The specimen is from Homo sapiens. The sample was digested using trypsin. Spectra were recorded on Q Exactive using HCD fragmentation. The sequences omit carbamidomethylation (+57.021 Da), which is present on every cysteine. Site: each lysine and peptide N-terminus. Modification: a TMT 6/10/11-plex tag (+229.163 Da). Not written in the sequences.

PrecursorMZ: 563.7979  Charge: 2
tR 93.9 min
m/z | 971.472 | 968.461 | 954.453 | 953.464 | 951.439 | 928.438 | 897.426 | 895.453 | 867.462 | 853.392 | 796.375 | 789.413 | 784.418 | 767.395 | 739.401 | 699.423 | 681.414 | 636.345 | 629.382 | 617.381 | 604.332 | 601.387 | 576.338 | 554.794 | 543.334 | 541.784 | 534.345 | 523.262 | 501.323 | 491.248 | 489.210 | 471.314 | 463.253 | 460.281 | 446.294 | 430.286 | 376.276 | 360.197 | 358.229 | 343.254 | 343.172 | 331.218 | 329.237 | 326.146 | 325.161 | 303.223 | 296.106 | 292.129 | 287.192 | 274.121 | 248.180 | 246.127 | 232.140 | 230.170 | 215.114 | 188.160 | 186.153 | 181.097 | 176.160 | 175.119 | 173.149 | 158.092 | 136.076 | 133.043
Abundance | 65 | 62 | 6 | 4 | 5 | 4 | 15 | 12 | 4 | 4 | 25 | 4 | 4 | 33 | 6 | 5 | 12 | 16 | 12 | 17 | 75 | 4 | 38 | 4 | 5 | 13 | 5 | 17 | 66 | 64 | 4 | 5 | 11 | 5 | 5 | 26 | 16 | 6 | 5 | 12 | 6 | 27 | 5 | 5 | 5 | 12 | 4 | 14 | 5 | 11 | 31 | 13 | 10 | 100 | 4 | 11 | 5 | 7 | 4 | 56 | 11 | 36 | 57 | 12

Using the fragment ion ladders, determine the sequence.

From precursor m/z 563.7979 and charge 2+, the neutral mass comes to 1125.581 Da.

y series, read from the C-terminus, starting from water plus a proton (19.018):
y1 175.119: +156.101 = R
y2 232.140: +57.021 = G
y3 360.197: +128.057 = Q
y4 523.262: +163.065 = Y
y5 636.345: +113.083 = L/I
y6 796.375: +160.030 = C(+57.02)
Beyond the last y ion, up to the whole peptide (MH+): 330.21 = T with the terminal +229.16

In the b series, reading runs from the N-terminus and begins at a proton (1.007):
b1 331.218: +330.211 = T with the terminal +229.16
b2 491.248: +160.030 = C(+57.02)
b3 604.332: +113.084 = L/I
b4 767.395: +163.063 = Y
b5 895.453: +128.058 = Q
Last b ion to MH+ minus water: 213.12 = possibly G + R, or N + V (order not shown)

Sequence matched: TCIYQGR (theoretical mass 1125.580 Da). The steps do not tell L from I, so the letters chosen there are not shown by the ladders.

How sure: high, 99%
Ion assignments: 175.119 (y1) | 232.140 (y2) | 360.197 (y3) | 523.262 (y4) | 636.345 (y5) | 796.375 (y6) | 331.218 (b1) | 491.248 (b2) | 604.332 (b3) | 767.395 (b4) | 895.453 (b5) | 158.092 (y1-NH3) | 215.114 (y2-NH3) | 343.172 (y3-NH3) | 303.223 (a1) | 463.253 (a2) | 576.338 (a3) | 739.401 (a4) | 867.462 (a5) | 554.794 (precursor-H2O^2) | 246.127 (internal CI-CO) | 274.121 (internal CI) | 292.129 (internal YQ) | 133.043 (immonium C(cam)) | 136.076 (immonium Y) | 230.170 (intact tag)